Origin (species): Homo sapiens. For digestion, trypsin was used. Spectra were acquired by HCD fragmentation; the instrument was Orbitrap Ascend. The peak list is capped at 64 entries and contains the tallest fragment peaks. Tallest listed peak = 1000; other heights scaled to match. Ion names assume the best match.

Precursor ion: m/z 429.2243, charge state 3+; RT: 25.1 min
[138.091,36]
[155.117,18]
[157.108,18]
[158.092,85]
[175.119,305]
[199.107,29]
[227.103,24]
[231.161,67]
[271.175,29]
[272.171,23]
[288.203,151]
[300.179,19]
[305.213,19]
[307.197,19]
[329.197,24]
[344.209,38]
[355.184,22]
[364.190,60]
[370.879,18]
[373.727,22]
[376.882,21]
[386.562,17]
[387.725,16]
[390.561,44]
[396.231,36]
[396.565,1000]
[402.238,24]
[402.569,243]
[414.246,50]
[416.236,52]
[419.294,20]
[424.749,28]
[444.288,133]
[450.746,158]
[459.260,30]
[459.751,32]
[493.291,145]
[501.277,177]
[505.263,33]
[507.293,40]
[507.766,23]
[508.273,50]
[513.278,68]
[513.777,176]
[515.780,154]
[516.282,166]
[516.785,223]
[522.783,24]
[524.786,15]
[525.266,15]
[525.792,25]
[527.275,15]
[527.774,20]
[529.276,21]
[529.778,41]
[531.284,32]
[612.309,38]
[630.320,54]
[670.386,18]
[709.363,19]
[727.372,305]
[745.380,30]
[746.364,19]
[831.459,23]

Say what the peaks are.
175.119 [y1 +R], 288.203 [y2 +I], 231.161 [b1++ +[TMTpro]-R], 344.209 [b3++ +PE], 387.725 [b4++ +S], 831.459 [b5 +G], 416.236 [b5++], 157.108 [y1-H2O], 158.092 [y1-NH3], 271.175 [y2-NH3], 414.246 [y4-H3PO4], 501.277 [y5-H3PO4], 630.320 [y6-H3PO4], 727.372 [y7-H3PO4], 364.190 [y7-H3PO4++], 670.386 [b3-NH3], 450.746 [b6-H3PO4++], 507.293 [b7-H3PO4++], 396.565 [p-H3PO4+++], 199.107 [internal-PE-CO], 227.103 [internal-PE], 305.213 [intact tag]

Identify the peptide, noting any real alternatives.
[TMTpro]-RPESGS[Phospho]IR
Est. probability: 99%

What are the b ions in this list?
b1, b3, b4 and b5.